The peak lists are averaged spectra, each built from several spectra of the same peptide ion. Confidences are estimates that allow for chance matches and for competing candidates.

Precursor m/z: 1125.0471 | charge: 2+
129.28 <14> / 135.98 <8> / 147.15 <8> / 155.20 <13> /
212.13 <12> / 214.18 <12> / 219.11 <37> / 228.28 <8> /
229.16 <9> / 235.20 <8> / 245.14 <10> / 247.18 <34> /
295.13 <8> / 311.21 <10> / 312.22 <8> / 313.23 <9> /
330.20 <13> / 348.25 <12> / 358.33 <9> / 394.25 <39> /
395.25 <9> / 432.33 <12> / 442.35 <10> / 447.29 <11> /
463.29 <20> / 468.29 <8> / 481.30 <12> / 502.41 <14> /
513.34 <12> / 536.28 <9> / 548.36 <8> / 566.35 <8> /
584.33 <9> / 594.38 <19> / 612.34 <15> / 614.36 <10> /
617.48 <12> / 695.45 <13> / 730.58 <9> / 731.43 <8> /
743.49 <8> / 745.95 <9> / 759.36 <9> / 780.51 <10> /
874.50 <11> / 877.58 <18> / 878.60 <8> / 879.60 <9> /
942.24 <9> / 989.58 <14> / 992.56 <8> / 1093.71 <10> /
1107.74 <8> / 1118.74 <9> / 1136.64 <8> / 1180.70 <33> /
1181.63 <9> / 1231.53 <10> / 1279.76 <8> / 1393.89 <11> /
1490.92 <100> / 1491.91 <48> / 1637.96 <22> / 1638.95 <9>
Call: M(+15.99)VFSMFPNVSTDFIDELIK
Confidence in the match: 99%
Monoisotopic mass: 2248.0796 Da
Intensity explained: 60%
Identified fragments: y13 1490.92 | y13 iso1 1491.91 | b3 394.25 | a2 219.11 | b2 247.18 | y10 1180.70 | y14 1637.96 | b4-18 463.29 | b5-18 594.38 | y7 877.58 | b5 612.34 | y4 502.41 | y5 617.48 | b4 481.30 | y12 1393.89 | y9 1093.71 | y10 iso1 1181.63 | b3 iso1 395.25 | b6 759.36 | y6 730.58 | y13^2 745.95 | b2-18 229.16 | a5 584.33 | y14 iso1 1638.95 | y8 992.56 | y7 iso1 878.60 | y11 1279.76 | y1 147.15

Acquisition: The sample was taken from Zea mays. How were the ions fragmented? By HCD. Fragment tolerance: 0.5 m/z.